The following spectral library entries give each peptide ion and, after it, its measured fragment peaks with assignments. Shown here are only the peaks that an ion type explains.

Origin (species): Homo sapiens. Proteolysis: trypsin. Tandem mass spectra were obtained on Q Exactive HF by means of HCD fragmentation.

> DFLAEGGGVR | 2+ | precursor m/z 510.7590
120.081 115 Imm-F
157.134 65 int(LA-CO)
158.093 24 y1-NH3
175.119 100 y1
185.128 82 int(LA)
235.108 999 a2
245.092 20 b2-H2O
263.102 590 b2
348.191 19 a3
358.175 18 b3-H2O
376.186 100 b3
388.230 58 y4
428.224 37 y5-NH3
445.251 398 y5
447.222 17 b4
556.283 36 y6-H2O
574.294 450 y6
628.305 20 y7-NH3
645.331 796 y7
740.401 16 y8-H2O
758.416 391 y8
Reliability: high, 99%